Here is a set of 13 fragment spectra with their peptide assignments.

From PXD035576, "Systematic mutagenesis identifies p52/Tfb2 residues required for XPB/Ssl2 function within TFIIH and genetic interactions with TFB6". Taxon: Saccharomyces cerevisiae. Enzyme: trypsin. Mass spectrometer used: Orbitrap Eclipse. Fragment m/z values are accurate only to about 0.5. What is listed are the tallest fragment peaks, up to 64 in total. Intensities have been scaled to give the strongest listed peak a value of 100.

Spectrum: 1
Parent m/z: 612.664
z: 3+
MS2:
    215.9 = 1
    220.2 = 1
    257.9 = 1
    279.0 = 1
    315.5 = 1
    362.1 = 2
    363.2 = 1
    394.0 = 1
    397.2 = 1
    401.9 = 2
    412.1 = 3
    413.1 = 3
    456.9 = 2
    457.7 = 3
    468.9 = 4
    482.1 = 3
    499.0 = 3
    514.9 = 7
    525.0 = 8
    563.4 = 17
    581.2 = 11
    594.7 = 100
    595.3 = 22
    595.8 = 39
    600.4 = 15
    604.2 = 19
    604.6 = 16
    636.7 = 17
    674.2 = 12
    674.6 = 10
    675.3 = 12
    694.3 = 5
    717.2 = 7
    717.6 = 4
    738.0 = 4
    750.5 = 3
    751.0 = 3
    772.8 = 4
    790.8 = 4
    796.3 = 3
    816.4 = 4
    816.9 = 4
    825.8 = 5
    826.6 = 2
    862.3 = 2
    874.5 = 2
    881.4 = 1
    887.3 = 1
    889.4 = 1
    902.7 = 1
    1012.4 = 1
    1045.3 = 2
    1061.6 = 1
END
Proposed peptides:
1) SVSMQTIAETIILSSAGK, probability 90%
Formula: C78H138N20O28S
Taxon: Saccharomyces cerevisiae
Fragment assignments: {"675.3": "y7", "825.8": "y16(2+)", "525.0": "b10(2+)", "581.2": "b11(2+)", "738.0": "b14(2+)"}

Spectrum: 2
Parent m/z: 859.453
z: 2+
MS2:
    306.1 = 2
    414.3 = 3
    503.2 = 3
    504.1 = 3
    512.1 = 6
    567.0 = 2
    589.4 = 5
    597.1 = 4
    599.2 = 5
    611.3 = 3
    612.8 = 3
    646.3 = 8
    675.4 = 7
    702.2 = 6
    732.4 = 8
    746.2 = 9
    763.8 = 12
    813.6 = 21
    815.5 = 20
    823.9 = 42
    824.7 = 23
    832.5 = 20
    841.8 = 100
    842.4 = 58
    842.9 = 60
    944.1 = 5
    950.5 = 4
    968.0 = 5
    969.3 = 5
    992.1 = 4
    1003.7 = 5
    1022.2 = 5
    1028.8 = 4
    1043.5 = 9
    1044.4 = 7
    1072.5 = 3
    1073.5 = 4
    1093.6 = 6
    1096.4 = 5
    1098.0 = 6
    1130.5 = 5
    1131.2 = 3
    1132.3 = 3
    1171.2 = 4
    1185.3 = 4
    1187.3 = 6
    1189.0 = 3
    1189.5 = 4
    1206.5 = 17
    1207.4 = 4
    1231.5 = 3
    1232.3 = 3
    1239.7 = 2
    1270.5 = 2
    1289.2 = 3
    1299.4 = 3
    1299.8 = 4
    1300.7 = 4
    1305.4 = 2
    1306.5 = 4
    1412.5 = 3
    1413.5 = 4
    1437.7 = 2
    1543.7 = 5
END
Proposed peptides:
1) DLIAVYYSFGGLLMR, probability 90%
Formula: C81H124N18O21S
Taxon: Saccharomyces cerevisiae
Fragment assignments: {"306.1": "y2", "589.4": "y5", "646.3": "y6", "1043.5": "y9", "1206.5": "y10", "512.1": "b5", "1072.5": "b9", "1543.7": "b14", "1189.5": "y10-NH3", "1207.4": "y10 iso1"}

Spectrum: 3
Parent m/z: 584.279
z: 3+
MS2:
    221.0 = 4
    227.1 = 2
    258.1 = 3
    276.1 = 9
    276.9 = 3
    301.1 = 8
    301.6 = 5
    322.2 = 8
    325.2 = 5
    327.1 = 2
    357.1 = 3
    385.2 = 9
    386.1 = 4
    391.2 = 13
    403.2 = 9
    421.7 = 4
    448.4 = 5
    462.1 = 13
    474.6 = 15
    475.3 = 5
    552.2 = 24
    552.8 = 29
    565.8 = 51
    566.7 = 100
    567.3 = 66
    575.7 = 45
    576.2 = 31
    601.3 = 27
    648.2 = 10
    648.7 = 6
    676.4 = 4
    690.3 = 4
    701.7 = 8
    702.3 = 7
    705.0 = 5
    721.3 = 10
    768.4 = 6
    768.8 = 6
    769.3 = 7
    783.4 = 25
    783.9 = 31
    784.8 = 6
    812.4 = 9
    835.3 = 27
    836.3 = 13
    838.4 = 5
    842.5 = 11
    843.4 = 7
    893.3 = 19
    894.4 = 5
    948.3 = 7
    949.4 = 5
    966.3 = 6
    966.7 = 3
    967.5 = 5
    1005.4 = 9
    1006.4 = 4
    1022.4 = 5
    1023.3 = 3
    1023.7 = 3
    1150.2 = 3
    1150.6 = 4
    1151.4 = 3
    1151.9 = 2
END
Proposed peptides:
1) GQYSDENDKIPLTDR, probability 90%
Formula: C73H115N21O29
Taxon: Saccharomyces cerevisiae
Fragment assignments: {"391.2": "y3", "601.3": "y5", "301.1": "y5(2+)", "842.5": "y7", "421.7": "y7(2+)", "701.7": "y12(2+)", "783.4": "y13(2+)", "1150.6": "b10", "575.7": "b10(2+)", "566.7": "b10-H2O(2+)", "843.4": "y7 iso1", "1151.4": "b10 iso1"}

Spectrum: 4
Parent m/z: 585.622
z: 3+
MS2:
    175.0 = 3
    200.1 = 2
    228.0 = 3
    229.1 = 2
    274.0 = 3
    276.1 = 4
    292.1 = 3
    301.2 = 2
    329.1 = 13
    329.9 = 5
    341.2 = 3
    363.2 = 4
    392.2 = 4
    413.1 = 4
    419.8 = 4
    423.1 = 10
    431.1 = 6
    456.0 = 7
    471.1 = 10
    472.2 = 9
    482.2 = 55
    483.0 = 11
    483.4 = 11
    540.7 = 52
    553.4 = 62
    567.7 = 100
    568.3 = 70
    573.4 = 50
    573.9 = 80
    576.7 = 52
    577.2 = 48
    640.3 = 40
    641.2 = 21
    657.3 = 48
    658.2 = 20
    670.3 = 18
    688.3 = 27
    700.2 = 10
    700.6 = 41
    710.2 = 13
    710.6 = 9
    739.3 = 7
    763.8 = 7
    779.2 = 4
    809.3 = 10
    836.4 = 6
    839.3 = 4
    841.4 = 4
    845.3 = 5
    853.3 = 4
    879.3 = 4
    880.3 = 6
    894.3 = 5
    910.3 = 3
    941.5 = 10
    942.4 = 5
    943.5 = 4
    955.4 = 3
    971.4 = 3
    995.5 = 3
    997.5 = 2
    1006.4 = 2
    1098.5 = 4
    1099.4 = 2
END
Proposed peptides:
1) M[+15.9949]GKPFIYGSTPQQER, probability 90%
Formula: C77H119N21O24S
Taxon: Saccharomyces cerevisiae
Fragment assignments: {"175.0": "y1", "657.3": "y5", "329.1": "y5(2+)", "845.3": "y7", "423.1": "y7(2+)", "577.2": "b5", "853.3": "b7", "910.3": "b8", "456.0": "b8(2+)", "997.5": "b9", "1098.5": "b10", "640.3": "y5-NH3", "413.1": "b4-NH3", "540.7": "b10-H2O(2+)", "641.2": "y5-NH3 iso1", "658.2": "y5 iso1", "1099.4": "b10 iso1"}

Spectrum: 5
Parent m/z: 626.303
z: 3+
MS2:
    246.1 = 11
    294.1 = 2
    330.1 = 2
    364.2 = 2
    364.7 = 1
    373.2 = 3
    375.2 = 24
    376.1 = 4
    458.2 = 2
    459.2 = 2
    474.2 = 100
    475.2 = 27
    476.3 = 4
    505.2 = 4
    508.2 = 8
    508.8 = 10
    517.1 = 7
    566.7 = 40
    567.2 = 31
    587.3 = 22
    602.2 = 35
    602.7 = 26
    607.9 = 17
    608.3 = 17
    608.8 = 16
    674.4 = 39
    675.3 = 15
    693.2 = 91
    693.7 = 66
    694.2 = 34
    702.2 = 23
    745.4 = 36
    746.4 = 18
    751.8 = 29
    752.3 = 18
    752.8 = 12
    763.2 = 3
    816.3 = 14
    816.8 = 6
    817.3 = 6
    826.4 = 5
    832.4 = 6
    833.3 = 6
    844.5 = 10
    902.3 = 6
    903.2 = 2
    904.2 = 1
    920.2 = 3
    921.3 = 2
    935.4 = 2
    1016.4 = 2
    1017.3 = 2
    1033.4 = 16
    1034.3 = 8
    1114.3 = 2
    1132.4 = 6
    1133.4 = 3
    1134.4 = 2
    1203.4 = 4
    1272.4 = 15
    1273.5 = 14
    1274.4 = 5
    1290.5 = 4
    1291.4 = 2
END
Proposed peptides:
1) VDDEGDMASLVASIVEAR, probability 99%
Formula: C77H129N21O31S
Taxon: Saccharomyces cerevisiae
Fragment assignments: {"246.1": "y2", "375.2": "y3", "474.2": "y4", "587.3": "y5", "294.1": "y5(2+)", "674.4": "y6", "745.4": "y7", "373.2": "y7(2+)", "844.5": "y8", "832.4": "y16(2+)", "330.1": "b3", "459.2": "b4", "833.3": "b8", "920.2": "b9", "1033.4": "b10", "517.1": "b10(2+)", "1132.4": "b11", "566.7": "b11(2+)", "1203.4": "b12", "602.2": "b12(2+)", "1290.5": "b13", "702.2": "b14(2+)", "751.8": "b15(2+)", "816.3": "b16(2+)", "826.4": "y8-H2O", "902.3": "b9-H2O", "508.2": "b10-H2O(2+)", "1272.4": "b13-H2O", "693.2": "b14-H2O(2+)", "376.1": "y3 iso1", "475.2": "y4 iso1", "675.3": "y6 iso1", "746.4": "y7 iso1", "903.2": "b9-H2O iso1", "921.3": "b9 iso1", "1034.3": "b10 iso1", "1133.4": "b11 iso1", "1273.5": "b13-H2O iso1", "1291.4": "b13 iso1"}

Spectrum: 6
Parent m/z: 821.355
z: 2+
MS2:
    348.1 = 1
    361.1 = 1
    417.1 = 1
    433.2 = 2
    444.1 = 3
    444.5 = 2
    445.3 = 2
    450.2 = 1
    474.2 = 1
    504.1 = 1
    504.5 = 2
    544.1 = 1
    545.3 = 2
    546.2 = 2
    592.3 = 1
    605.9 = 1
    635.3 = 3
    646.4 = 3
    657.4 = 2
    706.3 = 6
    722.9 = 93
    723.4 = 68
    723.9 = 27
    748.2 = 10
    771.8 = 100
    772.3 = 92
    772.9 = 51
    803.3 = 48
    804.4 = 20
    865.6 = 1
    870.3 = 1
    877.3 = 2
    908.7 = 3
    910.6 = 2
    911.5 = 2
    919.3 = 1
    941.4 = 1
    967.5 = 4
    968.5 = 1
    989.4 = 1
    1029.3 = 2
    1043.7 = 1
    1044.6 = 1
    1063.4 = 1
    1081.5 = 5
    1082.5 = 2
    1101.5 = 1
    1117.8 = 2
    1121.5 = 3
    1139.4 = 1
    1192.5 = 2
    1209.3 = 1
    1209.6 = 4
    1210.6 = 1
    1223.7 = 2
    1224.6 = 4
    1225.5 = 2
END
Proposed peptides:
1) TDSEQNGSSTMANATK, probability 90%
Formula: C62H104N20O30S
Taxon: Saccharomyces cerevisiae
Fragment assignments: {"504.5": "y5", "635.3": "y6", "967.5": "y10", "1081.5": "y11", "1209.6": "y12", "657.4": "b6-H2O", "1121.5": "b11-NH3", "968.5": "y10 iso1", "1082.5": "y11 iso1", "1210.6": "y12 iso1"}

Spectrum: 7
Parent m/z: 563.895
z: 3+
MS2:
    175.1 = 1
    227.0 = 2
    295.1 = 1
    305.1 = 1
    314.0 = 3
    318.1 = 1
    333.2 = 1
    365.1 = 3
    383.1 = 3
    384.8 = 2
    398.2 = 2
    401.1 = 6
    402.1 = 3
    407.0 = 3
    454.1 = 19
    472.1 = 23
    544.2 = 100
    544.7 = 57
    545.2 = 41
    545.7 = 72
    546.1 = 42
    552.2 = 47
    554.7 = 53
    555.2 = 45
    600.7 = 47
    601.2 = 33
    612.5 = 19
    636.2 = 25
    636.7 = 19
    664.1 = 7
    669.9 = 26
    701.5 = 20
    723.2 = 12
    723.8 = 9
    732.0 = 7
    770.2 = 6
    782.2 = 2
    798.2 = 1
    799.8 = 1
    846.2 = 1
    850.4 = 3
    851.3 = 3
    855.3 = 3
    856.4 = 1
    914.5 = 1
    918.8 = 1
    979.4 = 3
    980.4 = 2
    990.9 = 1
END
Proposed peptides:
1) EDSSAIADDDEEHKE, probability 90%
Formula: C66H100N18O34
Taxon: Saccharomyces cerevisiae
Fragment assignments: {"544.2": "y9(2+)", "600.7": "y10(2+)", "636.2": "y11(2+)", "723.2": "y13(2+)", "227.0": "b2-H2O", "314.0": "b3-H2O", "472.1": "b5-H2O"}

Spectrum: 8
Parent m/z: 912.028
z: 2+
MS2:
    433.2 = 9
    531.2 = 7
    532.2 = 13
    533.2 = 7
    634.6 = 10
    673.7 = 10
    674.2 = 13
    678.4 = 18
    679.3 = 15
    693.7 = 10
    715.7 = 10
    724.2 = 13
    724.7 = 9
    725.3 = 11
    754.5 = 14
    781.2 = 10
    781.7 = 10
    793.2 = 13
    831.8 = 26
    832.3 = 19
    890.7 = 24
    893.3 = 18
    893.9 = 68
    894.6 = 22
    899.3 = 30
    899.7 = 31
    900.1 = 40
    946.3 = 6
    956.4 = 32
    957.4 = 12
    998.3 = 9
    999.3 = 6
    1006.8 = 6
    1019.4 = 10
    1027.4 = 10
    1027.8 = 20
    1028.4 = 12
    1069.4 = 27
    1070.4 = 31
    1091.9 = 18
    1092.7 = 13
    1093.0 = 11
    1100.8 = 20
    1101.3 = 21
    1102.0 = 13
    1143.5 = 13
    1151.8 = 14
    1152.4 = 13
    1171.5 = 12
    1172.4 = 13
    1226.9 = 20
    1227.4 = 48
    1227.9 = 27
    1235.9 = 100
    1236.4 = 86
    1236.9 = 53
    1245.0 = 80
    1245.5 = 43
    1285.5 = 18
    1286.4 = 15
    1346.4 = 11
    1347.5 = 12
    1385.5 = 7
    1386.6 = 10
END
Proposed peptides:
1) MLLLGLLIYNFVAGSAK, probability 90%
Formula: C87H143N19O21S
Taxon: Saccharomyces cerevisiae
Fragment assignments: {"433.2": "y5", "532.2": "y6", "793.2": "y8", "956.4": "y9", "1069.4": "y10", "754.5": "b7", "957.4": "y9 iso1"}

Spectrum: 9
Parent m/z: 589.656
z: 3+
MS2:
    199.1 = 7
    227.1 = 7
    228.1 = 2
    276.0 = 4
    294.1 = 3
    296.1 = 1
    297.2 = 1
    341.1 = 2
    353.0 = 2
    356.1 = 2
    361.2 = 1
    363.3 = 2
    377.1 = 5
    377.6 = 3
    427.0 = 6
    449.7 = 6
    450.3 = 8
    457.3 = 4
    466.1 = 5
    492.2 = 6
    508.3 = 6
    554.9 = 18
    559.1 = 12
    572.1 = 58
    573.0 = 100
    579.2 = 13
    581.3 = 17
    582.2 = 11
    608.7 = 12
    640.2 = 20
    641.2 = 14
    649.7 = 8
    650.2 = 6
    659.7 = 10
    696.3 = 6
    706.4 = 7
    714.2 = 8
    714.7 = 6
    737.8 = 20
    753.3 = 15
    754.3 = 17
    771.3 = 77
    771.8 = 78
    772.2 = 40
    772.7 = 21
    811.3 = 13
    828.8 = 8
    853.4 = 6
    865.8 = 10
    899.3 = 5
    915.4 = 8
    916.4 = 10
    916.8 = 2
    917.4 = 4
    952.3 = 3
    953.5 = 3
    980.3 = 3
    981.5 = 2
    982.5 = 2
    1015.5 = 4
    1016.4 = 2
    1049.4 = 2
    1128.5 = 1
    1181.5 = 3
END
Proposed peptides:
1) LLEVLKGFHSGSSQHK, probability 90%
Formula: C79H127N23O23
Taxon: Saccharomyces cerevisiae
Fragment assignments: {"706.4": "y13(2+)", "771.3": "y14(2+)", "227.1": "b2", "753.3": "b7", "811.3": "b15(2+)", "199.1": "a2"}

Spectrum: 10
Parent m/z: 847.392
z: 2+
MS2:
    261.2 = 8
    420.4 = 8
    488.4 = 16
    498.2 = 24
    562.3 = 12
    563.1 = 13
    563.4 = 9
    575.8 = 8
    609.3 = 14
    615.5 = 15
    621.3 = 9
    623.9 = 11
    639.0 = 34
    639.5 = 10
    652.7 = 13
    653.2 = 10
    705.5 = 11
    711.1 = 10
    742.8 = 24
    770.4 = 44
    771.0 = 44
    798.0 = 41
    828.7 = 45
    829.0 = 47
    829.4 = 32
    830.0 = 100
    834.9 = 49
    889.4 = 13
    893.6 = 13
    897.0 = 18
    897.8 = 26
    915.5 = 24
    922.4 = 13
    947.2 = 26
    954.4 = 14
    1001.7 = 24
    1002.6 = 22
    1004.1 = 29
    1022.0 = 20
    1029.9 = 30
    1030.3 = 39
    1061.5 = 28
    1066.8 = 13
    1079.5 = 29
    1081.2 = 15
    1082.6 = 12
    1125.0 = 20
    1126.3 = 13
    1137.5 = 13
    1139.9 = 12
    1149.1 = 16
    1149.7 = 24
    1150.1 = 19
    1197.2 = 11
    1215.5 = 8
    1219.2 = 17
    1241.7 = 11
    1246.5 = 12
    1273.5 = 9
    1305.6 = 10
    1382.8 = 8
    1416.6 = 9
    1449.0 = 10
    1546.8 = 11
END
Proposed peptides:
1) GEDSLLCSDLVNGLMQ, probability 90%
Taxon: Saccharomyces cerevisiae
Fragment assignments: {"562.3": "y5", "889.4": "y8", "1079.5": "y10", "1305.6": "y12", "615.5": "b6", "1246.5": "b12", "1416.6": "b14", "261.2": "y2-NH3", "1061.5": "y10-H2O"}

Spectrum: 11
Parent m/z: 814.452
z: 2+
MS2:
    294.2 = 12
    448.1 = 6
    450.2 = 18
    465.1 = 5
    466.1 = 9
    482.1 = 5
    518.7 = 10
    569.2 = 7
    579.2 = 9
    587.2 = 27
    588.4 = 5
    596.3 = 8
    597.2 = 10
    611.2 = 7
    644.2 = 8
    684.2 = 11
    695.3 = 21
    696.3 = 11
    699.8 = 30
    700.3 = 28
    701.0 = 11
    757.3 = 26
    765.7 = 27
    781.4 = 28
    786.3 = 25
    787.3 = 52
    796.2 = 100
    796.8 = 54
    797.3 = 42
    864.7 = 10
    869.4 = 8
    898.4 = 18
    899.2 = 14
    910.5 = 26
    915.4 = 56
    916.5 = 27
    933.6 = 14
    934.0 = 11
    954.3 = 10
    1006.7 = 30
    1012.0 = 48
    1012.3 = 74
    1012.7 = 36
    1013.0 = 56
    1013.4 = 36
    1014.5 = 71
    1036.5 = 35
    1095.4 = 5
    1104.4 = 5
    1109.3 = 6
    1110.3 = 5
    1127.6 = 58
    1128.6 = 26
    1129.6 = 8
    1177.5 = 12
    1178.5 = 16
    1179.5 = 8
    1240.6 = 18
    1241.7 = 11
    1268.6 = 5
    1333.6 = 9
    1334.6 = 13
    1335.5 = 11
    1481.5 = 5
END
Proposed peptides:
1) QIEELVEAIVLPM[+15.9949]K, probability 90%
Formula: C73H126N16O23S
Taxon: Saccharomyces cerevisiae
Fragment assignments: {"294.2": "y2", "787.3": "y7", "1334.6": "b12", "1240.6": "y11-NH3", "482.1": "b4-H2O", "596.3": "b5-NH3", "695.3": "b6-NH3", "684.2": "a6", "696.3": "b6-NH3 iso1", "1241.7": "y11-NH3 iso1", "1335.5": "b12 iso1"}

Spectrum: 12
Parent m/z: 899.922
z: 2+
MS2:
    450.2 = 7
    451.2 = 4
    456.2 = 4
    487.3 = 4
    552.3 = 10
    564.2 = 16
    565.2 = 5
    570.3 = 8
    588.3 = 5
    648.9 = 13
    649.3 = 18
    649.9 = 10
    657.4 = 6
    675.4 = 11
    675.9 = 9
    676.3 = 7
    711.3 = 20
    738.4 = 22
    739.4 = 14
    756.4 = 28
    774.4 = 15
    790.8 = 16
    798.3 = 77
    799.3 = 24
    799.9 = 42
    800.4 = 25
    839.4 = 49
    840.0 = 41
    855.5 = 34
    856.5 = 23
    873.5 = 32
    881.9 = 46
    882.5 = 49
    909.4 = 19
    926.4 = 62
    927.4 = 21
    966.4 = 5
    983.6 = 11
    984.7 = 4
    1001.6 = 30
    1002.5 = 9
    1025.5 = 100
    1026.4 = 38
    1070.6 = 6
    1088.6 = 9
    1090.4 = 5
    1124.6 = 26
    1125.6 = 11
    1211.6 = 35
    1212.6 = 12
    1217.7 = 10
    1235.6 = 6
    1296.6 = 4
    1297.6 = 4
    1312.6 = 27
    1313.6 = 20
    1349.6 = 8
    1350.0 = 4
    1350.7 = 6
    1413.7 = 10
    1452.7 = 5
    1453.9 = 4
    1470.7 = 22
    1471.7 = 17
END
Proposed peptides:
1) VTQGTTSVVQSFNRGDC, probability 90%
Fragment assignments: {"450.2": "y4", "564.2": "y5", "711.3": "y6", "798.3": "y7", "926.4": "y8", "1025.5": "y9", "1124.6": "y10", "1211.6": "y11", "1312.6": "y12", "1413.7": "y13", "1470.7": "y14", "799.9": "y15(2+)", "487.3": "b5", "588.3": "b6", "675.4": "b7", "774.4": "b8", "873.5": "b9", "1001.6": "b10", "1088.6": "b11", "1235.6": "b12", "1349.6": "b13", "839.4": "b16(2+)", "909.4": "y8-NH3", "1452.7": "y14-H2O", "790.8": "y15-H2O(2+)", "570.3": "b6-H2O", "657.4": "b7-H2O", "756.4": "b8-H2O", "855.5": "b9-H2O", "983.6": "b10-H2O", "1070.6": "b11-H2O", "1217.7": "b12-H2O", "565.2": "y5 iso1", "799.3": "y7 iso1", "927.4": "y8 iso1", "984.7": "b10-H2O iso1", "1002.5": "b10 iso1", "1026.4": "y9 iso1", "1125.6": "y10 iso1", "1212.6": "y11 iso1", "1313.6": "y12 iso1", "1471.7": "y14 iso1"}

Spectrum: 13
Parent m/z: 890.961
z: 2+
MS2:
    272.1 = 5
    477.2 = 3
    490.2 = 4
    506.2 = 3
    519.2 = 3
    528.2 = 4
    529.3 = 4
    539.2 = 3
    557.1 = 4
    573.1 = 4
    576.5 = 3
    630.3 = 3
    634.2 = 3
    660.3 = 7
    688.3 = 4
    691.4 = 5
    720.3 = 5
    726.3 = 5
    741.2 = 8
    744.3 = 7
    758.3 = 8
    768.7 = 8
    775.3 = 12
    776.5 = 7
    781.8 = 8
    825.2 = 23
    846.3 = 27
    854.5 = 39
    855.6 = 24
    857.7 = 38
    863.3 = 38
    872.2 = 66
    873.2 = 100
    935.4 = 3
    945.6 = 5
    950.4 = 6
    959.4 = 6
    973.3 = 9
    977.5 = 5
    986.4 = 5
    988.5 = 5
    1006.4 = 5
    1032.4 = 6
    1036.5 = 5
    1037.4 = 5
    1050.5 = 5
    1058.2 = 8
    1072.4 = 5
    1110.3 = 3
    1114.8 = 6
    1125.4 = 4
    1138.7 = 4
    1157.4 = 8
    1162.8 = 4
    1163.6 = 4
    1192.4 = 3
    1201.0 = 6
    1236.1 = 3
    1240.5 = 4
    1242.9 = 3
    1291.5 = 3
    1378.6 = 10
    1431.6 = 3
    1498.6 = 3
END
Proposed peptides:
1) SFLETMLLADGLSANAK, probability 90%
Formula: C78H129N19O26S
Taxon: Saccharomyces cerevisiae
Fragment assignments: {"490.2": "y5", "660.3": "y7", "775.3": "y8", "846.3": "y9", "959.4": "y10", "1072.4": "y11", "477.2": "b4", "935.4": "b8", "1006.4": "b9", "1291.5": "b12", "1378.6": "b13", "758.3": "y8-NH3", "988.5": "b9-H2O", "1431.6": "b14-H2O", "776.5": "y8 iso1"}